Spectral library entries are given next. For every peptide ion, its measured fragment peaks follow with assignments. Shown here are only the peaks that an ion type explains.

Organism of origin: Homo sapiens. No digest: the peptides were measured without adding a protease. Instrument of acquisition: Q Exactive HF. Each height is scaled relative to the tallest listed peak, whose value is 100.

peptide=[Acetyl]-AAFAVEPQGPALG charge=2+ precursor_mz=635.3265
101.071 <5> (immonium Q)
120.081 <100> (immonium F)
169.098 <4> (PA internal)
185.092 <12> (b(2))
189.124 <9> (y(2))
191.118 <4> (AF-CO internal)
201.124 <9> (VE-CO internal)
219.113 <4> (AF internal)
226.119 <14> (PQ internal)
229.119 <8> (VE internal)
260.161 <4> (y(3))
283.140 <7> (PQG internal)
304.166 <12> (a(3))
332.161 <58> (b(3))
339.203 <7> (y(4)-H2O)
357.214 <8> (y(4))
403.198 <52> (b(4))
414.235 <9> (y(5))
451.231 <16> (PQGPA internal)
502.267 <16> (b(5))
564.313 <12> (PQGPAL internal)
639.347 <37> (y(7))
768.389 <6> (y(8))
Confidence in the match: 0.99

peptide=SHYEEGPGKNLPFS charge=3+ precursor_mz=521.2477
110.072 <6> (immonium H)
120.081 <29> (immonium F)
136.076 <11> (immonium Y)
225.099 <54> (b(2))
235.109 <3> (y(2)-H2O)
253.118 <7> (y(2))
332.161 <5> (y(3)-H2O)
350.170 <5> (y(3))
388.162 <19> (b(3))
421.228 <4> (y(8)-H2O 2+)
430.237 <11> (y(8) 2+)
493.221 <8> (b(9) 2+)
510.304 <4> (PGKNL internal)
517.205 <17> (b(4))
597.783 <5> (b(11)-H2O 2+)
598.275 <5> (b(11)-NH3 2+)
646.246 <18> (b(5))
703.269 <27> (b(6))
857.341 <8> (b(8))
985.434 <14> (b(9))
1081.461 <12> (b(10)-H2O)
1099.481 <44> (b(10))
1184.570 <43> (a(11))
1212.562 <100> (b(11))
Confidence in the match: 0.99

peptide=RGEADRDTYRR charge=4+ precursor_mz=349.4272
112.087 <1> (immonium R-NH3)
136.076 <1> (immonium Y)
175.119 <3> (y(1))
343.173 <4> (b(3))
465.568 <2> (precursor 3+)
529.236 <2> (b(5))
595.331 <14> (y(4))
710.355 <3> (y(5))
800.362 <7> (b(7))
866.459 <4> (y(6))
1052.521 <5> (y(8))
1220.571 <3> (b(10))
1238.587 <14> (y(10))
1394.686 <100> (precursor)
Confidence in the match: 0.99

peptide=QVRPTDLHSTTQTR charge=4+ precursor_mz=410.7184
175.119 <16> (y(1))
276.167 <34> (y(2))
367.211 <46> (b(3)-NH3)
387.199 <37> (y(10) 3+)
396.723 <15> (b(7)-H2O 2+)
404.226 <40> (y(3))
505.275 <47> (y(4))
606.323 <31> (y(5))
675.343 <10> (y(6)-H2O)
679.354 <44> (b(6)-H2O)
680.339 <100> (b(6)-NH3)
693.354 <89> (y(6))
792.438 <10> (b(7)-H2O)
793.423 <58> (b(7)-NH3)
830.412 <22> (y(7))
925.486 <15> (y(8)-H2O)
929.496 <27> (b(8)-H2O)
943.496 <14> (y(8))
1017.514 <19> (b(9)-NH3)
Confidence in the match: 0.99

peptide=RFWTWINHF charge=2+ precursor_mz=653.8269
110.072 <53> (immonium H)
120.081 <52> (immonium F)
159.092 <10> (immonium W)
166.086 <29> (y(1))
303.146 <21> (y(2))
400.163 <5> (y(3)-NH3)
417.188 <7> (y(3))
777.383 <23> (b(5))
862.476 <16> (a(6))
890.467 <30> (b(6))
976.513 <10> (a(7))
987.483 <5> (b(7)-NH3)
1004.511 <100> (b(7))
1113.574 <19> (a(8))
1141.580 <22> (b(8))
1306.648 <100> (precursor)
Confidence in the match: 0.99